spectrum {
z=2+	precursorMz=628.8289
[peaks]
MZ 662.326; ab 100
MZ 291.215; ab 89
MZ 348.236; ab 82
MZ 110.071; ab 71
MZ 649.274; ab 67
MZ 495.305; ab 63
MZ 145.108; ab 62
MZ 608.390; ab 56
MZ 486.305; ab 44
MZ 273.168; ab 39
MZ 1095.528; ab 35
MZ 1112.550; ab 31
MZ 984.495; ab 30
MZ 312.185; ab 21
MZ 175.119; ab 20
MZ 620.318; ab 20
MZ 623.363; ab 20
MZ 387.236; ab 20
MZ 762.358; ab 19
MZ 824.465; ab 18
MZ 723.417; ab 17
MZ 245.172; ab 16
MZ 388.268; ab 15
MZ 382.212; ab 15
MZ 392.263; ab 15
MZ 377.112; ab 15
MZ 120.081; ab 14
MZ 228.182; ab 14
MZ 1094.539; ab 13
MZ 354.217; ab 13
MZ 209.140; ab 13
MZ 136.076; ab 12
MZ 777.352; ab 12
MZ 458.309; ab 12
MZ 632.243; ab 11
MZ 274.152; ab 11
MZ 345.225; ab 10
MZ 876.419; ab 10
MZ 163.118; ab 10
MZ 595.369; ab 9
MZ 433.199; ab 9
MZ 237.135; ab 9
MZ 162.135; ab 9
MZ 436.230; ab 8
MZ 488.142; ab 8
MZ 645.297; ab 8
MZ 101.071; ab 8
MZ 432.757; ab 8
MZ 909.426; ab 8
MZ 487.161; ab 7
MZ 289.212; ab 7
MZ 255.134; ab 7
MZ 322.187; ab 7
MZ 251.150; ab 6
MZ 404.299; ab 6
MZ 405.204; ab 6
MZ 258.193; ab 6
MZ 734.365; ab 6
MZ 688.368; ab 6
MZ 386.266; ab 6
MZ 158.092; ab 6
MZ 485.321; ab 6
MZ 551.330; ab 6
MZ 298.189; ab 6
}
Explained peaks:
- y1, 291.215
- y2, 348.236
- y3, 495.305
- y4, 608.390
- y5, 723.417
- y6, 824.465
- y7, 984.495
- b1, 273.168
- b2, 433.199
- b4, 649.274
- b5, 762.358
- b6, 909.426
- b4-NH3, 632.243
- a1, 245.172
- a2, 405.204
- a5, 734.365
- precursor-NH3++, 620.318
- int(C[+57.0215]TD), 377.112
- Q immonium, 101.071
- F immonium, 120.081
- cleaved tag, 145.108
Potential peptides:
- [+144.1021]-QC[+57.0215]TDLFGK[+144.1021] - 0.99
Elemental formula: C49[13C]6H89N13[15N]2O16S; Precursor mass error: -3.3 ppm; Bond coverage: 7 of 7; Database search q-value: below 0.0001; From protein: A disintegrin and metallopeptidase domain 3 (Adam3, F8VQ03); Protein positions: 506-513; Species: Mus musculus; Order not shown by the fragments: none

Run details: The sample originates from Mus musculus. Sample details: material: sperm; itraq mix: Cmtm4 knockout and wild type. Cleavage enzyme: trypsin. MS instrument: Q Exactive.